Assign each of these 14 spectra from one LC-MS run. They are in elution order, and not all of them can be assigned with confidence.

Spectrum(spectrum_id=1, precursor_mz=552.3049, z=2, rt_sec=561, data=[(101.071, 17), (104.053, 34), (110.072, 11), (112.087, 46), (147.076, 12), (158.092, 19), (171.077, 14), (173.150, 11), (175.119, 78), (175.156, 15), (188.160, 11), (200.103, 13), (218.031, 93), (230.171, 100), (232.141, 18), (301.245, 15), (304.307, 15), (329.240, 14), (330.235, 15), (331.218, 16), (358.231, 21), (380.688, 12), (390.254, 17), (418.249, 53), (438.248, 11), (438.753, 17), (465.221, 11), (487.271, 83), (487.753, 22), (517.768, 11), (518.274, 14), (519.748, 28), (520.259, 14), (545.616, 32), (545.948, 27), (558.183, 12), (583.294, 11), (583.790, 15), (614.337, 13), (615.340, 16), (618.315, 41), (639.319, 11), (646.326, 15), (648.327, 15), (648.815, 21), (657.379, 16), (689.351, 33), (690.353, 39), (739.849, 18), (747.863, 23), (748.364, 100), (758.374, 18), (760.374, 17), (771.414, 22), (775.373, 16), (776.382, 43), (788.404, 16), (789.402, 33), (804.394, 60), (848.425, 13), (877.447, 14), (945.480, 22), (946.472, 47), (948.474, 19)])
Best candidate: [TMT6plex]-VEQANSAR (0.90)
Modified residues: a TMT 6/10/11-plex tag on the N-terminus | Elemental formula: C42[13C]4H79N14[15N]O16 | Matched intensity: 22% | Cleavages seen: 6 of 7 | Residues the ladder does not order: S6-A7
Assigned peaks: 175.119 -> y1 | 518.274 -> y5 | 646.326 -> y6 | 775.373 -> y7 | 329.240 -> b1 | 657.379 -> b4 | 771.414 -> b5 | 158.092 -> y1-NH3 | 301.245 -> a1 | 101.071 -> immonium Q | 112.087 -> immonium R-NH3 | 230.171 -> cleaved tag

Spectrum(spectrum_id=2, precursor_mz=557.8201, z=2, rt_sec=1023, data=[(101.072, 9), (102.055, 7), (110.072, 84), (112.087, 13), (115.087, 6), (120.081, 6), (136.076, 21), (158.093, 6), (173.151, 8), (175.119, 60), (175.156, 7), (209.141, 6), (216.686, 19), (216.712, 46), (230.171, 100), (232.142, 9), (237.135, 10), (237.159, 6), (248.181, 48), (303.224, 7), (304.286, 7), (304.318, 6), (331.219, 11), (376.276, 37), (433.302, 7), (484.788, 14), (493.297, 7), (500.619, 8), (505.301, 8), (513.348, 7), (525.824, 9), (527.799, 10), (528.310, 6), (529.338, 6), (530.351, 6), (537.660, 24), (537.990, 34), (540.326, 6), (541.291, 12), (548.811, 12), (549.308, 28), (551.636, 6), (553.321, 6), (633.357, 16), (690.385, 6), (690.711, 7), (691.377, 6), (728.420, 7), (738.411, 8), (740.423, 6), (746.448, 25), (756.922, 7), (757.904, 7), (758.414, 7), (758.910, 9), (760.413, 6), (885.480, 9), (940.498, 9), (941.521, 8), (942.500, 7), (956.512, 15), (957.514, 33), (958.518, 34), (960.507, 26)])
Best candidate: [TMT6plex]-FQQLHGR (0.99)
Modified residues: a TMT 6/10/11-plex tag on the N-terminus | Elemental formula: C47[13C]4H80N15[15N]O12 | Matched intensity: 39% | Cleavages seen: 6 of 6 | Residues the ladder does not order: none
Assigned peaks: 175.119 -> y1 | 232.142 -> y2 | 738.411 -> y6 | 505.301 -> b2 | 633.357 -> b3 | 746.448 -> b4 | 158.093 -> y1-NH3 | 728.420 -> b4-H2O | 548.811 -> precursor-H2O^2 | 549.308 -> precursor-NH3^2 | 101.072 -> immonium Q | 110.072 -> immonium H | 112.087 -> immonium R-NH3 | 120.081 -> immonium F | 230.171 -> cleaved tag

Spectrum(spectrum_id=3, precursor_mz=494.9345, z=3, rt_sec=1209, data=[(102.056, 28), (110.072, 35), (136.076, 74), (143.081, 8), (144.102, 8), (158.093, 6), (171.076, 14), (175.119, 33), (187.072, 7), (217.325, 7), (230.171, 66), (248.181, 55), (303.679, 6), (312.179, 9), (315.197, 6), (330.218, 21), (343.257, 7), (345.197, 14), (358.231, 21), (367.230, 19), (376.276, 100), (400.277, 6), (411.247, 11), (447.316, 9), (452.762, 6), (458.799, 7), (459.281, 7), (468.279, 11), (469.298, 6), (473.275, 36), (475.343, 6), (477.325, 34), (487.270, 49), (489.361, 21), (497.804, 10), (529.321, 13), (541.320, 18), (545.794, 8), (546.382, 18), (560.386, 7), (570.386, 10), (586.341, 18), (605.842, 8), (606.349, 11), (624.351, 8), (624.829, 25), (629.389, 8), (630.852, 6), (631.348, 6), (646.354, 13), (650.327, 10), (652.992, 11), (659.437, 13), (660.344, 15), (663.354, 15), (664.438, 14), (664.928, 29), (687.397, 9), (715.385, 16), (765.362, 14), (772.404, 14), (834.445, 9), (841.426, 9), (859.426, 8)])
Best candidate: [TMT6plex]-LGEGEGSM[Oxidation]TK[TMT6plex] (0.99)
Modified residues: a TMT 6/10/11-plex tag on the N-terminus, oxidation on M8 and a TMT 6/10/11-plex tag on K10 | Elemental formula: C56[13C]8H109N13[15N]2O22S | Matched intensity: 30% | Cleavages seen: 9 of 9 | Residues the ladder does not order: none
Assigned peaks: 376.276 -> y1 | 477.325 -> y2 | 624.351 -> y3 | 343.257 -> b1 | 400.277 -> b2 | 529.321 -> b3 | 586.341 -> b4 | 715.385 -> b5 | 772.404 -> b6 | 859.426 -> b7 | 606.349 -> y3-H2O | 303.679 -> y3-H2O^2 | 841.426 -> b7-H2O | 102.056 -> immonium E | 230.171 -> cleaved tag

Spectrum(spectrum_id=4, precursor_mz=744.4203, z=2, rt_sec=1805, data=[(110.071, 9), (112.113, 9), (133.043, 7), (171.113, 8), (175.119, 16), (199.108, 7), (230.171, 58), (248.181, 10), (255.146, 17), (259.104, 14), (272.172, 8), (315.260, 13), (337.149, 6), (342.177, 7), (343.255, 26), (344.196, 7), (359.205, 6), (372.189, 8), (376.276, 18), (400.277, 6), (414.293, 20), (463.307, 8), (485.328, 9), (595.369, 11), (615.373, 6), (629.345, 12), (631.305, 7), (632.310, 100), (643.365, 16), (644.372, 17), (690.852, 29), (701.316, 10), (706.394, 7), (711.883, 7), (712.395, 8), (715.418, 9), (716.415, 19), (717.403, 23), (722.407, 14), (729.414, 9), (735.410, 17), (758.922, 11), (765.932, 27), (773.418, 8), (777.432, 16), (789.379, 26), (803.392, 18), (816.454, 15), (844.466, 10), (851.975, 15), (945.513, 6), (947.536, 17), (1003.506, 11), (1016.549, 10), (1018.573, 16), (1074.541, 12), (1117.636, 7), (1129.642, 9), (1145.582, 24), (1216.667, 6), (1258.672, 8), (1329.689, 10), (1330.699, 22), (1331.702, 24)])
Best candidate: [TMT6plex]-LAATEETAISPR (0.99)
Modified residues: a TMT 6/10/11-plex tag on the N-terminus | Elemental formula: C61[13C]4H111N16[15N]O22 | Matched intensity: 34% | Cleavages seen: 10 of 11 | Residues the ladder does not order: T4-E5
Assigned peaks: 175.119 -> y1 | 272.172 -> y2 | 359.205 -> y3 | 644.372 -> y6 | 773.418 -> y7 | 1003.506 -> y9 | 1074.541 -> y10 | 1145.582 -> y11 | 343.255 -> b1 | 414.293 -> b2 | 485.328 -> b3 | 715.418 -> b5 | 844.466 -> b6 | 945.513 -> b7 | 1016.549 -> b8 | 1129.642 -> b9 | 1216.667 -> b10 | 255.146 -> y2-NH3 | 342.177 -> y3-NH3 | 315.260 -> a1 | 735.410 -> precursor-H2O^2 | 230.171 -> cleaved tag

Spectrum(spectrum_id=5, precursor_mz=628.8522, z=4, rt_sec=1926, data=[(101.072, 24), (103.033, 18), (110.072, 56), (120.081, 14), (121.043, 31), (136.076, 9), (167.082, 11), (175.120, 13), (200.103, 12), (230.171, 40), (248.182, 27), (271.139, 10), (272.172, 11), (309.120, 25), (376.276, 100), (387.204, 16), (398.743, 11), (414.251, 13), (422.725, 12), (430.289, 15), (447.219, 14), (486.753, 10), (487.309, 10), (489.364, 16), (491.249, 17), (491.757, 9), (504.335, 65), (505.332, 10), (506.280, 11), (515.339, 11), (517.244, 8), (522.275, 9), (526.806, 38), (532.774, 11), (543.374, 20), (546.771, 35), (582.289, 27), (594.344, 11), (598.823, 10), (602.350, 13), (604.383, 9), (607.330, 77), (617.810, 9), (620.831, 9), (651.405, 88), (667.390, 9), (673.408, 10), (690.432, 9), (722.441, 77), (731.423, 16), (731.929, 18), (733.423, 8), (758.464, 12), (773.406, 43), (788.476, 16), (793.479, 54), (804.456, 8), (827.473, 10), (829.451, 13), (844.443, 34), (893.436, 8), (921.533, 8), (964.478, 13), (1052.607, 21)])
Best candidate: [TMT6plex]-SLISQTTTDNAVPQHNSLK[TMT6plex] (0.90)
Modified residues: a TMT 6/10/11-plex tag on the N-terminus and a TMT 6/10/11-plex tag on K19 | Elemental formula: C102[13C]8H184N28[15N]2O36 | Matched intensity: 27% | Cleavages seen: 8 of 18 | From protein: Protein prenyltransferase alpha subunit repeat containing 1 (Ptar1, D3ZWG9) | Species: Rattus norvegicus | Residues the ladder does not order: S1-L2, S4-Q5, T6-V12, P13-Q14, N16-S17
Assigned peaks: 376.276 -> y1 | 489.364 -> y2 | 690.432 -> y4 | 414.251 -> y5^2 | 1052.607 -> y7 | 526.806 -> y7^2 | 430.289 -> b2 | 543.374 -> b3 | 758.464 -> b5 | 673.408 -> y4-NH3 | 101.072 -> immonium Q | 110.072 -> immonium H | 230.171 -> cleaved tag

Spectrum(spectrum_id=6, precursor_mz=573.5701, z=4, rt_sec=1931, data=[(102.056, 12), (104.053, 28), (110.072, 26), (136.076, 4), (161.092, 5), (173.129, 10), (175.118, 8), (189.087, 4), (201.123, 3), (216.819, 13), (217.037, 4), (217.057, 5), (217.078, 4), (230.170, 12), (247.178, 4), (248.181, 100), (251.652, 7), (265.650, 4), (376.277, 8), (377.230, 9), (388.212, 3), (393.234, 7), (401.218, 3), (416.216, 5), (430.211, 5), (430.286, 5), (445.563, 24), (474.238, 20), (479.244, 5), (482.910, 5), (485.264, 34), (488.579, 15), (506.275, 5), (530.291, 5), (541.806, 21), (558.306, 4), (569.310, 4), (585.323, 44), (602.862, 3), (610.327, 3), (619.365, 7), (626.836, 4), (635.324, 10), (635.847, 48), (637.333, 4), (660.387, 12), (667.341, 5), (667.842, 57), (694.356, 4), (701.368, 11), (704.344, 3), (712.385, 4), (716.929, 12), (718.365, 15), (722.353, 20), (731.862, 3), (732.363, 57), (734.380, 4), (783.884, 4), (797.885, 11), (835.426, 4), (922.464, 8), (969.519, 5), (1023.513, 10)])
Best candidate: [TMT6plex]-EFESHLDK[TMT6plex]LDNEK[TMT6plex] (0.99)
Modified residues: a TMT 6/10/11-plex tag on the N-terminus, a TMT 6/10/11-plex tag on K8 and a TMT 6/10/11-plex tag on K13 | Elemental formula: C93[13C]12H166N21[15N]3O32 | Matched intensity: 19% | Cleavages seen: 9 of 12 | From protein: N-lysine methyltransferase SMYD2 (Smyd2, Q7M6Z3) | Species: Rattus norvegicus | Residues the ladder does not order: E1-F2, K8-L9, N11-E12
Assigned peaks: 376.277 -> y1 | 619.365 -> y3 | 734.380 -> y4 | 602.862 -> y6^2 | 660.387 -> y7^2 | 716.929 -> y8^2 | 506.275 -> b2 | 635.324 -> b3 | 722.353 -> b4 | 430.211 -> b5^2 | 558.306 -> b10^3 | 704.344 -> b4-H2O | 694.356 -> a4 | 569.310 -> precursor-NH3^4 | 102.056 -> immonium E | 110.072 -> immonium H | 230.170 -> cleaved tag

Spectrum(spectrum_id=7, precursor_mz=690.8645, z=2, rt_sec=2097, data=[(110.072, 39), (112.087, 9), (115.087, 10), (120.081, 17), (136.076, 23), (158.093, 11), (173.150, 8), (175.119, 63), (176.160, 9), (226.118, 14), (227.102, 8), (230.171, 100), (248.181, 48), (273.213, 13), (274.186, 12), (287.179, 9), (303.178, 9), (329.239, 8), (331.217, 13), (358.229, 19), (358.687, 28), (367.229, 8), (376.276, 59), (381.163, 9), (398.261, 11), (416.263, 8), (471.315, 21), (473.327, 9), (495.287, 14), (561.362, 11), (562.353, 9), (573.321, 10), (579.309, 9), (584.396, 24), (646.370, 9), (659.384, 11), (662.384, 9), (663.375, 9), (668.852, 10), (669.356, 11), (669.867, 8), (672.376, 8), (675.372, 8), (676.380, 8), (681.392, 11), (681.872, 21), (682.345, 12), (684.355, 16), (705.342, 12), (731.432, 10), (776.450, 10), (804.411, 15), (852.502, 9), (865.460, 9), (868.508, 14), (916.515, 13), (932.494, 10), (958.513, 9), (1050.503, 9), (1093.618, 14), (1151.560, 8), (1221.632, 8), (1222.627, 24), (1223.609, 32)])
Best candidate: [TMT6plex]-TMNEVITGMR (0.90)
Modified residues: a TMT 6/10/11-plex tag on the N-terminus | Elemental formula: C54[13C]4H102N15[15N]O18S2 | Matched intensity: 24% | Cleavages seen: 4 of 9 | From protein: ATP-binding cassette subfamily C member 4 (Abcc4, F1M3J4) | Species: Rattus norvegicus | Residues the ladder does not order: M2-E4, I6-M9
Assigned peaks: 175.119 -> y1 | 676.380 -> y6 | 1050.503 -> y9 | 331.217 -> b1 | 705.342 -> b4 | 804.411 -> b5 | 158.093 -> y1-NH3 | 682.345 -> precursor-NH3^2 | 112.087 -> immonium R-NH3 | 230.171 -> cleaved tag

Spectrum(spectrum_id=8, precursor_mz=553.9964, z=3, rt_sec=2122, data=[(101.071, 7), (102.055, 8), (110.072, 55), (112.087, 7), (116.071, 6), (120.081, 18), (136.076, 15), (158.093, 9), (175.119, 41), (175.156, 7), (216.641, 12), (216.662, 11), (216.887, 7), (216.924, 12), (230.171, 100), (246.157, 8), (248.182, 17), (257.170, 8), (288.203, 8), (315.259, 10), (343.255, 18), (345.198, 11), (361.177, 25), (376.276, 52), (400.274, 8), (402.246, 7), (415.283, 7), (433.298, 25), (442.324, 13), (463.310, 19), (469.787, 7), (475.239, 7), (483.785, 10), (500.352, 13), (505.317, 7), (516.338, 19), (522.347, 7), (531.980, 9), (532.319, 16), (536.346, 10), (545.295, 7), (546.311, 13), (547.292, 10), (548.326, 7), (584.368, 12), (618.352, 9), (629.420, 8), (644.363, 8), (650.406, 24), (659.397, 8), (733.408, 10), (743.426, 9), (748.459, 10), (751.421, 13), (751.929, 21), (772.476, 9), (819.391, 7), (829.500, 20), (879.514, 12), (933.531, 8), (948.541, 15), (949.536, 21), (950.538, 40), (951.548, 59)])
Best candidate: [TMT6plex]-TNTLLGHLM[Oxidation]GK[TMT6plex] isolated at M+1 (0.75)
Assigned peaks: 376.276 -> y1 | 433.298 -> y2 | 546.311 -> b3 | 659.397 -> b4 | 772.476 -> b5 | 829.500 -> b6 | 483.785 -> b7^2 | 516.338 -> y3-CH4SO | 629.420 -> y4-CH4SO | 948.541 -> b7-H2O | 949.536 -> b7-NH3 | 110.072 -> immonium H | 230.171 -> cleaved tag | 950.538 -> b7-NH3 iso1

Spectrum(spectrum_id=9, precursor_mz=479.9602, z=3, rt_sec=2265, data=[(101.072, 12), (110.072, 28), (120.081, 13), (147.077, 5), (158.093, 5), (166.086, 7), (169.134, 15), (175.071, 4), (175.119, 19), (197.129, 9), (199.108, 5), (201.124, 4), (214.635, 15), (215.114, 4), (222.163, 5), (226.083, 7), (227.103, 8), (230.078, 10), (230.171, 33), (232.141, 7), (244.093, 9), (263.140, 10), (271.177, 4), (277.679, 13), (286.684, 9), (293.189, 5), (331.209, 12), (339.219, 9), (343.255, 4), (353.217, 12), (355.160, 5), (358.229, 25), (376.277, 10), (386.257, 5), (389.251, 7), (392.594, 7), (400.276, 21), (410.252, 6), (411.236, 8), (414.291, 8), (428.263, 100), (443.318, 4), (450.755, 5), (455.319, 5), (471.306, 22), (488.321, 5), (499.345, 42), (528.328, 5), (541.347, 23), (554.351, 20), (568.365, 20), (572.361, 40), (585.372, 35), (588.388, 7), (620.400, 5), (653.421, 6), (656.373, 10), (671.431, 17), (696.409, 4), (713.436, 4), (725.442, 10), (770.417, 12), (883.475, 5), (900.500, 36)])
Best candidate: [TMT6plex]-GLVPEQPVTLR (0.99)
Modified residues: a TMT 6/10/11-plex tag on the N-terminus | Elemental formula: C62[13C]4H113N16[15N]O18 | Matched intensity: 24% | Cleavages seen: 7 of 10 | From protein: Acyl-coenzyme A thioesterase 1 (Acot1, O88267) | Species: Rattus norvegicus | Residues the ladder does not order: G1-L2, P4-E5, T9-L10
Assigned peaks: 175.119 -> y1 | 389.251 -> y3 | 488.321 -> y4 | 585.372 -> y5 | 293.189 -> y5^2 | 713.436 -> y6 | 400.276 -> b2 | 499.345 -> b3 | 725.442 -> b5 | 158.093 -> y1-NH3 | 271.177 -> y2-NH3 | 696.409 -> y6-NH3 | 101.072 -> immonium Q | 230.171 -> cleaved tag

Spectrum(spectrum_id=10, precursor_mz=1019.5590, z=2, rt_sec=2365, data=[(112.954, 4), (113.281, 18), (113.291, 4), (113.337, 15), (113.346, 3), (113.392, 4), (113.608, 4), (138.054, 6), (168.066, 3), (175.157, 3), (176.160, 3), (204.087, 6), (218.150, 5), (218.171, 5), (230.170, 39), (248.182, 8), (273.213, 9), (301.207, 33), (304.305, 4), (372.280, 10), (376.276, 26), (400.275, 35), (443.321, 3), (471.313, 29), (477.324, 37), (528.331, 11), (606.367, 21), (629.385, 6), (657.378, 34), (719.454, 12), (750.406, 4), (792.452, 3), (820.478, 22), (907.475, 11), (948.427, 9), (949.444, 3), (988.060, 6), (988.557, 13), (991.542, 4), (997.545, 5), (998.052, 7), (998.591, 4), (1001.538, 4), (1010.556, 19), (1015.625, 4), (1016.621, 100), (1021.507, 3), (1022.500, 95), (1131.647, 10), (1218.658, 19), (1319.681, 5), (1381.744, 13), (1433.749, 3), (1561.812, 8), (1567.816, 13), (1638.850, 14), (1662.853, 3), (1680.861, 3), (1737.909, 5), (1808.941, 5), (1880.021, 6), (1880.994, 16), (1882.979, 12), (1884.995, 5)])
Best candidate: [TMT6plex]-AVAGEYSDPVTLETK[TMT6plex] (0.99)
Modified residues: a TMT 6/10/11-plex tag on the N-terminus and a TMT 6/10/11-plex tag on K15 | Elemental formula: C85[13C]8H150N18[15N]2O30 | Matched intensity: 71% | Cleavages seen: 11 of 14 | From protein: Fibronectin type III and SPRY domain containing 1-like (Fsd1l, A0A0G2JZ60) | Species: Rattus norvegicus | Residues the ladder does not order: Y6-S7, P9-T11
Assigned peaks: 376.276 -> y1 | 477.324 -> y2 | 606.367 -> y3 | 719.454 -> y4 | 1016.621 -> y7 | 1131.647 -> y8 | 1381.744 -> y10 | 1567.816 -> y12 | 1638.850 -> y13 | 1737.909 -> y14 | 301.207 -> b1 | 400.275 -> b2 | 471.313 -> b3 | 528.331 -> b4 | 657.378 -> b5 | 907.475 -> b7 | 1022.500 -> b8 | 1319.681 -> b11 | 1561.812 -> b13 | 1662.853 -> b14 | 273.213 -> a1 | 372.280 -> a2 | 443.321 -> a3 | 629.385 -> a5 | 1010.556 -> precursor-H2O^2 | 230.170 -> cleaved tag

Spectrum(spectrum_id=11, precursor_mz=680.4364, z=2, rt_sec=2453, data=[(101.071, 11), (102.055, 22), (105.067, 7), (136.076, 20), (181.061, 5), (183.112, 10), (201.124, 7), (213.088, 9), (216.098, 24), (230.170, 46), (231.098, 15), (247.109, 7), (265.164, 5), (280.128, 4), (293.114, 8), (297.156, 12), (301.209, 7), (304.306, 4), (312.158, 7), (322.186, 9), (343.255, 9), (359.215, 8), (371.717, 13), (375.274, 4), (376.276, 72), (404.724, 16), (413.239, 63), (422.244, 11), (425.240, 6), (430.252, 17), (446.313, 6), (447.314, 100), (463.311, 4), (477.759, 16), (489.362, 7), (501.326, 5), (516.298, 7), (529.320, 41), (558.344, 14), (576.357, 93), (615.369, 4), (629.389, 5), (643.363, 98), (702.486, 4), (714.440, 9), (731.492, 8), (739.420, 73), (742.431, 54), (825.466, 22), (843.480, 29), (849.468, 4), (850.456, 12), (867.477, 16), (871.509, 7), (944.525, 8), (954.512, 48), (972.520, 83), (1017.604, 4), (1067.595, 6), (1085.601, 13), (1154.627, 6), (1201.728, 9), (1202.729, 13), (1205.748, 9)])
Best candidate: [TMT6plex]-ASQILEIK[TMT6plex] (0.90)
Modified residues: a TMT 6/10/11-plex tag on the N-terminus and a TMT 6/10/11-plex tag on K8 | Elemental formula: C56[13C]8H112N12[15N]2O17 | Matched intensity: 15% | Cleavages seen: 5 of 7 | From protein: A-kinase anchoring protein 9 (Akap9, A0A0G2K548) | Species: Rattus norvegicus | Residues the ladder does not order: S2-Q3, L5-E6
Assigned peaks: 376.276 -> y1 | 489.362 -> y2 | 731.492 -> y4 | 301.209 -> b1 | 516.298 -> b3 | 629.389 -> b4 | 871.509 -> b6 | 101.071 -> immonium Q | 102.055 -> immonium E | 230.170 -> cleaved tag
Probable co-eluting peptide: [TMT6plex]-EAVNVTEISQYEAK[TMT6plex], charge 3, m/z 680.38; its peaks: 430.252 -> b2 | 447.314 -> y2 | 529.320 -> b3 | 576.357 -> y3 | 643.363 -> b4 | 739.420 -> y4 | 742.431 -> b5 | 843.480 -> b6 | 867.477 -> y5 | 954.512 -> y6 | 972.520 -> b7 | 1067.595 -> y7

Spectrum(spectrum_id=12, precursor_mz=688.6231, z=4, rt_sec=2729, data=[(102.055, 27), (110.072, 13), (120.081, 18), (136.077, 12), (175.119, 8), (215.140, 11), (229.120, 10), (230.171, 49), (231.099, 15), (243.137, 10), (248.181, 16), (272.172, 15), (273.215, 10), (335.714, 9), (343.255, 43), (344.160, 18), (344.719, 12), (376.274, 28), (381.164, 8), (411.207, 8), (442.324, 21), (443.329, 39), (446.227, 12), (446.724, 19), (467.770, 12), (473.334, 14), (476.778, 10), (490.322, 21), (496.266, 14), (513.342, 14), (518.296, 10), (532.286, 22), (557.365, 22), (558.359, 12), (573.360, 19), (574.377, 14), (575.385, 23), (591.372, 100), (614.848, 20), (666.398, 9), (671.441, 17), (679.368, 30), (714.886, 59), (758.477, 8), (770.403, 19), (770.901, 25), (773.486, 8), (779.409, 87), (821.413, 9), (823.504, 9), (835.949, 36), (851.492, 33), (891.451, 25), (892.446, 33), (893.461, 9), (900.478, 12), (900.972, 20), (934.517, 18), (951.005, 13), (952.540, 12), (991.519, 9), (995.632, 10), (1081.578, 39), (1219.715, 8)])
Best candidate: [TMT6plex]-LFTPYTEIEAENEQVEK[TMT6plex]PR (0.99)
Modified residues: a TMT 6/10/11-plex tag on the N-terminus and a TMT 6/10/11-plex tag on K17 | Elemental formula: C118[13C]8H197N27[15N]2O39 | Matched intensity: 60% | Cleavages seen: 13 of 18 | From protein: Rab proteins geranylgeranyltransferase component A 1 (Chm, P37727) | Species: Rattus norvegicus | Residues the ladder does not order: P4-Y5, N12-V15, E16-K17
Assigned peaks: 175.119 -> y1 | 272.172 -> y2 | 758.477 -> y4 | 614.848 -> y8^2 | 679.368 -> y9^2 | 714.886 -> y10^2 | 779.409 -> y11^2 | 835.949 -> y12^2 | 900.478 -> y13^2 | 951.005 -> y14^2 | 343.255 -> b1 | 490.322 -> b2 | 591.372 -> b3 | 851.492 -> b5 | 952.540 -> b6 | 1081.578 -> b7 | 770.403 -> y11-H2O^2 | 770.901 -> y11-NH3^2 | 573.360 -> b3-H2O | 934.517 -> b6-H2O | 215.140 -> int EI-CO | 229.120 -> int VE | 231.099 -> int TE | 243.137 -> int EI | 102.055 -> immonium E | 120.081 -> immonium F | 136.077 -> immonium Y | 230.171 -> cleaved tag | 900.972 -> y13^2 iso1

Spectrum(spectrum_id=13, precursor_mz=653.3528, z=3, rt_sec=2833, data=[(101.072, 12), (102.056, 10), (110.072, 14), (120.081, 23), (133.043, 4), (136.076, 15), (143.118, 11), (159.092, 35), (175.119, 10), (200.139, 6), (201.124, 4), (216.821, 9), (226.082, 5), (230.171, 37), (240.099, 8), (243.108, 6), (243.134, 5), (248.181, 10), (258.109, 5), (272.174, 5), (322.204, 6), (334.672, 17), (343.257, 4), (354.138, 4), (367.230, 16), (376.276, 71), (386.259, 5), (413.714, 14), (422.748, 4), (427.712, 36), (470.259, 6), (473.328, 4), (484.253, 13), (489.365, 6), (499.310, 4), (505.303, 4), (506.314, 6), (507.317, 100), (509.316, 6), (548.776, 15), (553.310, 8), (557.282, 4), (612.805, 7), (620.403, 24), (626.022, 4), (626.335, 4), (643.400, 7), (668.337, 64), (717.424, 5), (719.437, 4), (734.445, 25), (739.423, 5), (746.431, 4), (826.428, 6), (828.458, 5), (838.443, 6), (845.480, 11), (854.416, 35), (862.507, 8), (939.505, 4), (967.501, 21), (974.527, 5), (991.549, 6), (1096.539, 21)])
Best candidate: [TMT6plex]-HWDWLEQNIMK[TMT6plex] (0.99)
Modified residues: a TMT 6/10/11-plex tag on the N-terminus and a TMT 6/10/11-plex tag on K11 | Elemental formula: C85[13C]8H138N20[15N]2O22S | Matched intensity: 74% | Cleavages seen: 10 of 10 | From protein: TBC1 domain family member 8B (Tbc1d8b, A0A0G2K9M5) | Species: Rattus norvegicus | Residues the ladder does not order: none
Assigned peaks: 376.276 -> y1 | 507.317 -> y2 | 620.403 -> y3 | 734.445 -> y4 | 862.507 -> y5 | 991.549 -> y6 | 367.230 -> b1 | 553.310 -> b2 | 668.337 -> b3 | 334.672 -> b3^2 | 854.416 -> b4 | 427.712 -> b4^2 | 967.501 -> b5 | 484.253 -> b5^2 | 1096.539 -> b6 | 548.776 -> b6^2 | 612.805 -> b7^2 | 717.424 -> y4-NH3 | 845.480 -> y5-NH3 | 974.527 -> y6-NH3 | 939.505 -> a5 | 240.099 -> int EQ-H2O | 243.108 -> int QN | 243.134 -> int LE | 258.109 -> int EQ | 101.072 -> immonium Q | 102.056 -> immonium E | 110.072 -> immonium H | 159.092 -> immonium W | 230.171 -> cleaved tag

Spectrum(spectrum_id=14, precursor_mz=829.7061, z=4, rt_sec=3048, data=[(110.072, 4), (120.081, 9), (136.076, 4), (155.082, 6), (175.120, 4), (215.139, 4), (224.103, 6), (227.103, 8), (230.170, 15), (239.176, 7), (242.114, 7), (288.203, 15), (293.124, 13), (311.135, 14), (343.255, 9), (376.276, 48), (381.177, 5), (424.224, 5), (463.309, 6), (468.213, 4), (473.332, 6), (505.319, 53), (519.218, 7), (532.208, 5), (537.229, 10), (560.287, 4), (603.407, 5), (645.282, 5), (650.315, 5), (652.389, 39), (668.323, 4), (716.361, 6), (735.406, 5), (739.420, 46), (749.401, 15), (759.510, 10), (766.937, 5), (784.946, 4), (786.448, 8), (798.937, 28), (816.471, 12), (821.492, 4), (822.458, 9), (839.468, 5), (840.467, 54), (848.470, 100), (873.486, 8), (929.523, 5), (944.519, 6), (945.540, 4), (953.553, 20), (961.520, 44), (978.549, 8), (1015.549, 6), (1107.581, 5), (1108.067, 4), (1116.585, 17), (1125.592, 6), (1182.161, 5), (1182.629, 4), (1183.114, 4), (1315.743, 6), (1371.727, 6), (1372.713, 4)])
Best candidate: [TMT6plex]-AALAGGTTM[Oxidation]IIDHVVPEPGSSLLTSFEK[TMT6plex] (0.90)
Modified residues: a TMT 6/10/11-plex tag on the N-terminus, oxidation on M9 and a TMT 6/10/11-plex tag on K28 | Elemental formula: C142[13C]8H245N33[15N]2O46S | Matched intensity: 69% | Cleavages seen: 11 of 27 | From protein: Dihydropyrimidinase-related protein 1 (Crmp1, Q62950) | Species: Rattus norvegicus | Residues the ladder does not order: A1-H13, P16-E17, P18-S21
Assigned peaks: 376.276 -> y1 | 505.319 -> y2 | 652.389 -> y3 | 739.420 -> y4 | 840.467 -> y5 | 953.553 -> y6 | 749.401 -> b13^2 | 798.937 -> b14^2 | 848.470 -> b15^2 | 961.520 -> b17^2 | 1125.592 -> b21^2 | 822.458 -> y5-H2O | 1371.727 -> y24-H2O^2 | 839.468 -> b15-H2O^2 | 1116.585 -> b21-H2O^2 | 155.082 -> int PG | 215.139 -> int LT | 224.103 -> int PGS-H2O | 227.103 -> int PE | 242.114 -> int PGS | 381.177 -> int PEPG | 468.213 -> int PEPGS | 110.072 -> immonium H | 120.081 -> immonium F | 230.170 -> cleaved tag

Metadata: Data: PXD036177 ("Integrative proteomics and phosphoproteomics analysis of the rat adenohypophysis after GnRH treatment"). The sample derives from Rattus norvegicus. Experimental condition: material: adenohypophysis; multiplexed conditions: negative control and GnRH (gonadorelin) treated. The peptides result from digestion with trypsin. The mass spectrometer used was Q Exactive HF, with HCD as the fragmentation method.